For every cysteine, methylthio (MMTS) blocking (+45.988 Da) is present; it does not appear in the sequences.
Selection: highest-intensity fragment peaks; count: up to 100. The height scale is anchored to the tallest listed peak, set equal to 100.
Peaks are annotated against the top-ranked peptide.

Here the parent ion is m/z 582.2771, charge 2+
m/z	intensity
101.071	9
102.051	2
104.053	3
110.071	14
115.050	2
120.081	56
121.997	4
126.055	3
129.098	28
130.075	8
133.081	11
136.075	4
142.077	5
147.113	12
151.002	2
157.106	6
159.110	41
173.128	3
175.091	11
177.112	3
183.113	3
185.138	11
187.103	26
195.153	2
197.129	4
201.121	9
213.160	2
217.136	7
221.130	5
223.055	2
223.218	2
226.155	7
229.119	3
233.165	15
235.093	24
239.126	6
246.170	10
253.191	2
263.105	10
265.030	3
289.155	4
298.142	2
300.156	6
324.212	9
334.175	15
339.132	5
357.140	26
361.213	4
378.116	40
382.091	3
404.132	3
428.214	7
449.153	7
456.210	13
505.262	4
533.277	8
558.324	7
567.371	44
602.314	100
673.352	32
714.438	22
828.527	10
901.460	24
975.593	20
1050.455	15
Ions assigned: 147.113 y1 +K | 505.262 y5 | 602.314 y6 +P | 673.352 y7 +A | 901.460 y9 +DL | 1050.455 y10 +C | 378.116 b3 +LCD | 235.093 a2 | 300.156 DLA internal | 357.140 PGSD internal | 449.153 CDLA internal | 456.210 PGSDV internal
ID: LCDLAPGSDVK (prob. 99%)
Precursor mass error: +2.9 ppm | Cleavages seen: 7 of 10 | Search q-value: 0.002 | Precursor neutral mass: 1162.540 Da | Order taken from the database: G7-V10

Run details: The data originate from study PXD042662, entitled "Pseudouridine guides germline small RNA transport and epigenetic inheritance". The origin of the sample is Arabidopsis thaliana. Sample details: extract: anti-GFP immunoprecipitation. Digestion enzyme: trypsin. Spectra were acquired on Orbitrap Exploris 480.